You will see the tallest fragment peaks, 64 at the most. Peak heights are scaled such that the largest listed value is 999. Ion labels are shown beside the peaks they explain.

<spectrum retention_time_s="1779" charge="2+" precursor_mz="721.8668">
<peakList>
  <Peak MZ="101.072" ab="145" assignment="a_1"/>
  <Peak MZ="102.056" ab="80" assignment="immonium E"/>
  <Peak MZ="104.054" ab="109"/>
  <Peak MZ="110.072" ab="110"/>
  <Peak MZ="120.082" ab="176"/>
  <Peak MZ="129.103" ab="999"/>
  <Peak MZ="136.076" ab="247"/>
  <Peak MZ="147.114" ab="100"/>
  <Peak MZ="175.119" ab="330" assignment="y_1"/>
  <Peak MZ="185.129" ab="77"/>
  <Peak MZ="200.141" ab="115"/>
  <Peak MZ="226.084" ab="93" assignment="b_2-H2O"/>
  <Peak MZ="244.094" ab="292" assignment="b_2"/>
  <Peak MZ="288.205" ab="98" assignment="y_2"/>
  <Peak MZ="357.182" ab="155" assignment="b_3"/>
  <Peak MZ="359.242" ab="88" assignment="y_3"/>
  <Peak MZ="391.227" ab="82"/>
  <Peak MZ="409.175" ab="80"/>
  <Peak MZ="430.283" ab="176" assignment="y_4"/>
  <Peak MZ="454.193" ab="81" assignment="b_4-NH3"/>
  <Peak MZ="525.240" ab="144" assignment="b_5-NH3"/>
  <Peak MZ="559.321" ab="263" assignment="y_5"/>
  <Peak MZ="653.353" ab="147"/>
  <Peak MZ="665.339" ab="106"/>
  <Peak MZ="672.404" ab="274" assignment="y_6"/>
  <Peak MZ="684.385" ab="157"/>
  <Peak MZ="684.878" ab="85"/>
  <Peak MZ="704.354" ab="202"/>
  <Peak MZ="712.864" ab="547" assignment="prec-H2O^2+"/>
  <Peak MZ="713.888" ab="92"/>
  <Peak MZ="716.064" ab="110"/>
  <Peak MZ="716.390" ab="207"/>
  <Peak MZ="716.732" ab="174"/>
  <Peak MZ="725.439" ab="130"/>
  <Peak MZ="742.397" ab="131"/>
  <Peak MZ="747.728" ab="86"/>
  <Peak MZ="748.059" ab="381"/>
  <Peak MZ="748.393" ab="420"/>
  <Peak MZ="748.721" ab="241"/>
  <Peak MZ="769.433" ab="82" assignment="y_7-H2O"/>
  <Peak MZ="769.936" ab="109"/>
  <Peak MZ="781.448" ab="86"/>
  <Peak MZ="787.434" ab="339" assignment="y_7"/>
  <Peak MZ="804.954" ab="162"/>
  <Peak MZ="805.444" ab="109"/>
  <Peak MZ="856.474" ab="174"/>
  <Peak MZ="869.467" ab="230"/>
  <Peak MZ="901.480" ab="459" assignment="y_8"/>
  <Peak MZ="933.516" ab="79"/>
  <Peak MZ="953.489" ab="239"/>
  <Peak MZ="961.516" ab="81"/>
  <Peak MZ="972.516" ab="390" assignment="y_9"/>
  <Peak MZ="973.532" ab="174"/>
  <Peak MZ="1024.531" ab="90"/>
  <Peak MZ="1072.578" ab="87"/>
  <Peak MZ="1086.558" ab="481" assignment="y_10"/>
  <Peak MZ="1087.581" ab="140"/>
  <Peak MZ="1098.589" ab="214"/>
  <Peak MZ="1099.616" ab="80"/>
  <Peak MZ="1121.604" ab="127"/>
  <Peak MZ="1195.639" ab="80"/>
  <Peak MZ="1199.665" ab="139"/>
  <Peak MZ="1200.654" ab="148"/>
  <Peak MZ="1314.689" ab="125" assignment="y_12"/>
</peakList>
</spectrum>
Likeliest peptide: QDLNANDIEAAIR (near certain, 99%)
Modified residues: none
Monoisotopic mass: 1441.7161 Da
Precursor error: +2.0 ppm
Matched intensity: 39%
Bonds covered: 12 of 12
Protein: Large ribosomal subunit protein uL11 (rplK, A0A1M6LZB5)
Location: 114-126
Precursor neutral mass: 1441.719 Da
Cleavage: one end was not made by the enzyme
Stretches of unproven order: none

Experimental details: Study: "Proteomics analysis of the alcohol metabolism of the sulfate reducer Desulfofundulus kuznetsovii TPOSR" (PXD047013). Sample organism: Desulfofundulus sp. TPOSR. Experimental condition: strain: TPOSR (DSM 110707); genome: GCF_011393055.1; material: cells; treatment: lactate (20 mM) as electron donor; time: mid-exponential phase. Peptides were generated by digestion with trypsin. Mass spectrometer: Orbitrap Exploris 480. Fragmentation method: HCD.